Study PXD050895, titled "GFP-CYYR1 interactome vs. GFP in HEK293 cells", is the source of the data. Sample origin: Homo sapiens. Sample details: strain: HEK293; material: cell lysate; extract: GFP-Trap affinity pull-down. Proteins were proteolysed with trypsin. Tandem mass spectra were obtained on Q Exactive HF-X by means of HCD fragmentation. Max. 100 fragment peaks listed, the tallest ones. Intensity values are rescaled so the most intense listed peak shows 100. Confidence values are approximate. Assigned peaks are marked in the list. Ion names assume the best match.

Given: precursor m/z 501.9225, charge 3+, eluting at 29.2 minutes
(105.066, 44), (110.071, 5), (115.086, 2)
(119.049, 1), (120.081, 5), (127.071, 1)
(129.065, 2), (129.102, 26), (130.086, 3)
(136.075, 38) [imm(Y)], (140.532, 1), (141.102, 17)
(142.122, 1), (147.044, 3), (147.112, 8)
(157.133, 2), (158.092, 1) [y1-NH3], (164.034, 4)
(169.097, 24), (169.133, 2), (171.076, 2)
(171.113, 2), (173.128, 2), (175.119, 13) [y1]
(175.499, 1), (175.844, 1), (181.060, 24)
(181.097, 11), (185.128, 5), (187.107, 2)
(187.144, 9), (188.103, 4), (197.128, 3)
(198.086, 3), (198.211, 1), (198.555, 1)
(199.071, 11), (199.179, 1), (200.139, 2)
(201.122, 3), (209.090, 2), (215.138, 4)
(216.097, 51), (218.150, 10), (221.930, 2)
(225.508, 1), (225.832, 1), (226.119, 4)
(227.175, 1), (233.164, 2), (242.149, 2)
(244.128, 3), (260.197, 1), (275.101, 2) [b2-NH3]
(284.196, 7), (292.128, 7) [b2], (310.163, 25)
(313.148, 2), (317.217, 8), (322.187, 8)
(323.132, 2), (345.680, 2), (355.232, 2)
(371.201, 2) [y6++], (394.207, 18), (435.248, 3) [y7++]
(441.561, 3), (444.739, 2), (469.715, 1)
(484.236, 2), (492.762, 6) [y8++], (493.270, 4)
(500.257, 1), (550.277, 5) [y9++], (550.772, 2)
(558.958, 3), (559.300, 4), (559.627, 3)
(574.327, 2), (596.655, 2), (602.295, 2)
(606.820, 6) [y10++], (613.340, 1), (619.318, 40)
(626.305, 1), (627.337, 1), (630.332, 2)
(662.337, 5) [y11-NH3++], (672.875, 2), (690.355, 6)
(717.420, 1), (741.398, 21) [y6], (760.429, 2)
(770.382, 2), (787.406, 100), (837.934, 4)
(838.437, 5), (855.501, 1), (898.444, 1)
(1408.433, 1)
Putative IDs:
- YQIDDKPNNQIR	99%
Mods: none
Elemental formula: C64H102N20O22
Precursor mass error: -1.4 ppm
Explained intensity: 15%
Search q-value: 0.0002
From protein: Large ribosomal subunit protein mL65 (MRPS30, Q9NP92)
Organism: Homo sapiens
Order taken from the database: Y1-Q2, P7-I11